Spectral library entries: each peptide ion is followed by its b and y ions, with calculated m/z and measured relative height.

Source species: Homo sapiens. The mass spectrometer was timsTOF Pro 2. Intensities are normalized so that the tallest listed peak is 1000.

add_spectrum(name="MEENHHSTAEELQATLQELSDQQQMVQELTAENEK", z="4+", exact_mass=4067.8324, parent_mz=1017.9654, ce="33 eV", peaks=[
    (1536.638, 123, "b13"),
    (1419.678, 123, "y12"),
    (1291.620, 159, "y11"),
    (1160.579, 369, "y10"),
    (1124.524, 552, "y19 2+"),
    (1096.500, 754, "b19 2+"),
    (1061.511, 397, "y9"),
    (1060.494, 278, "y18 2+"),
    (1039.958, 520, "b18 2+"),
    (933.452, 373, "y8"),
    (911.407, 611, "b16 2+"),
    (865.326, 282, "b7"),
    (854.865, 365, "b15 2+"),
    (804.410, 401, "y7"),
    (804.341, 361, "b14 2+"),
    (704.794, 357, "b12 2+"),
    (691.326, 476, "y6"),
    (648.251, 476, "b11 2+"),
    (590.278, 337, "y5"),
    (580.793, 556, "y10 2+"),
    (519.241, 746, "y4"),
    (467.230, 516, "y8 2+"),
    (390.198, 1000, "y3")
])

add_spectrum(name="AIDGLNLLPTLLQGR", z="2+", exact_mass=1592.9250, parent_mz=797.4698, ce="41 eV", peaks=[
    (1124.679, 319, "y10"),
    (1010.636, 34, "y9"),
    (907.525, 69, "b9"),
    (897.552, 338, "y8"),
    (810.472, 124, "b8"),
    (784.468, 1000, "y7"),
    (697.388, 132, "b7"),
    (687.415, 129, "y6"),
    (586.367, 29, "y5"),
    (584.304, 162, "b6"),
    (473.283, 180, "y4"),
    (470.261, 198, "b5"),
    (360.199, 100, "y3"),
    (357.177, 253, "b4"),
    (300.155, 181, "b3")
])

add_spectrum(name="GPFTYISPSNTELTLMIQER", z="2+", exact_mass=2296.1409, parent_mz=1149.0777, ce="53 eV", peaks=[
    (1407.679, 581, "b13"),
    (1003.560, 608, "y8"),
    (890.476, 331, "y7"),
    (789.429, 567, "y6"),
    (766.377, 284, "b7"),
    (679.345, 547, "b6"),
    (676.345, 1000, "y5"),
    (545.304, 703, "y4"),
    (432.220, 797, "y3"),
    (403.198, 419, "b4")
])

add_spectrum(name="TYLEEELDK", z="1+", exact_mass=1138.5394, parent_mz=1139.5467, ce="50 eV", peaks=[
    (765.330, 1000, "b6"),
    (762.352, 205, "y6"),
    (636.288, 385, "b5"),
    (507.245, 506, "b4"),
    (504.266, 436, "y4"),
    (262.140, 917, "y2")
])